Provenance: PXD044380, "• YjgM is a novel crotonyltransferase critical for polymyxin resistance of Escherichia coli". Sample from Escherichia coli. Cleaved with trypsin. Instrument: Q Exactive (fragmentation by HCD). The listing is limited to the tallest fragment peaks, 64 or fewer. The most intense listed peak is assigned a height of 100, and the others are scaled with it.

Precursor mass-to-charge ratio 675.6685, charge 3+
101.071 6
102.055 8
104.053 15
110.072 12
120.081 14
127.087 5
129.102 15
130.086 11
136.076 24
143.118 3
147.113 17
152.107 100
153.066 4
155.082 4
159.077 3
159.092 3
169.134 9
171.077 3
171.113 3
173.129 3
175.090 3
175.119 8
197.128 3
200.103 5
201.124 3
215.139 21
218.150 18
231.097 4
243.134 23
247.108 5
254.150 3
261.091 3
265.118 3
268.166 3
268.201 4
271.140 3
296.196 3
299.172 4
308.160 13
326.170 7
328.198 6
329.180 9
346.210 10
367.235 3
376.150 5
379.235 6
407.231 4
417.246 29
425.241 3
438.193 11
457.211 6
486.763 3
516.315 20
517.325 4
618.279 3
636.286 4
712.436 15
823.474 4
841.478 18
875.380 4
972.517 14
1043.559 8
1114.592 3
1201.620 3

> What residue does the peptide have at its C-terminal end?
Lysine, symbol K.

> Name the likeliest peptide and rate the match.
IEYTESTSAAMEK[+68.0262]VAQAK [99%]

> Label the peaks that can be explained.
| m/z | ion |
|---|---|
| 417.246 | y4 |
| 136.076 | Y immonium |
| 243.134 | b2 |
| 215.139 | a2 |
| 516.315 | y5 |
| 841.478 | y7 |
| 218.150 | y2 |
| 147.113 | y1 |
| 129.102 | y1-H2O |
| 712.436 | y6 |
| 104.053 | M immonium |
| 972.517 | y8 |
| 308.160 | internal EK[+68.0262]-H2O |
| 130.086 | y1-NH3 |
| 346.210 | y3 |
| 329.180 | y3-NH3 |
| 1043.559 | y9 |
| 102.055 | E immonium |
| 326.170 | internal EK[+68.0262] |
| 457.211 | internal MEK[+68.0262] |
| 101.071 | Q immonium |
| 328.198 | y3-H2O |
| 200.103 | internal AQ |
| 247.108 | internal YT-H2O |
| 268.201 | internal K[+68.0262]V-CO |
| 231.097 | internal TE |
| 823.474 | y7-H2O |
| 407.231 | internal EK[+68.0262]V-H2O |
| 636.286 | b5 |
| 299.172 | internal VAQ |
| 143.118 | internal VA-CO |
| 486.763 | y8²⁺ |
| 1201.620 | y11 |
| 1114.592 | y10 |
| 425.241 | internal EK[+68.0262]V |
| 171.113 | internal VA |
| 159.077 | internal SA |
| 265.118 | internal YT |
| 261.091 | internal ME |
| 201.124 | y2-NH3 |
| 296.196 | internal K[+68.0262]V |
| 271.140 | internal AQA |
| 618.279 | b5-H2O |
| 367.235 | internal K[+68.0262]VA |

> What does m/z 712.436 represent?
m/z 712.436, ion y6, the last 6 residues (KVAQAK), charge 1+.

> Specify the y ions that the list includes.
y1, y2, y3, y4, y5, y6, y7, y8, y9, y10 and y11.